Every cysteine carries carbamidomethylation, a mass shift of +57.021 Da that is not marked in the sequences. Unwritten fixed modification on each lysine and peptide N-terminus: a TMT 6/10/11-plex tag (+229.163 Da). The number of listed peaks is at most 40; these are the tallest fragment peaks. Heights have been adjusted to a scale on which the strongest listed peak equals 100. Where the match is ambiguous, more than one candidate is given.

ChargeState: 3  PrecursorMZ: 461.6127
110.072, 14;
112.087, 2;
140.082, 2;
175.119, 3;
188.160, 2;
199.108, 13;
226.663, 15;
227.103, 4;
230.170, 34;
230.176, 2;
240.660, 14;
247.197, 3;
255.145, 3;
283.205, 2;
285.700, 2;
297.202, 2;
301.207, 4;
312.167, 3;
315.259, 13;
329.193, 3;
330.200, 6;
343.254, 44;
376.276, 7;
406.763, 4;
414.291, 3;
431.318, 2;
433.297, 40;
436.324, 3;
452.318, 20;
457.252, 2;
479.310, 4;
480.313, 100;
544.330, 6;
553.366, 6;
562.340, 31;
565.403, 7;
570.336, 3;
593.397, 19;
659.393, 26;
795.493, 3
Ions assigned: 110.072 immonium H, 199.108 internal PE-CO, 227.103 internal PE, 230.170 whole tag, 240.660 b2 2+, 297.202 b3 2+, 315.259 a1, 330.200 y4 2+, 343.254 b1, 376.276 y1, 433.297 y2, 452.318 a2, 480.313 b2, 544.330 y3-H2O, 562.340 y3, 565.403 a3, 593.397 b3, 659.393 y4
Matches:
* LHLMPEGK 99%
Mods: only the fixed ones; Calculated monoisotopic mass: 1381.8157 Da; Share of listed intensity explained: 84%; Bond coverage: 7 of 7; Protein: Serine hydrolase BPHL (BPHL, Q86WA6); Protein's organism: Homo sapiens; Measured neutral mass: 1381.816 Da; Order taken from the database: none

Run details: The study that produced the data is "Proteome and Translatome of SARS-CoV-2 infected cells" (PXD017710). Species: Homo sapiens. The sample: run type: fraction series; material: cells; fraction: 6. Digestion protease: trypsin. Fragmentation by HCD; spectra measured on Q Exactive HF.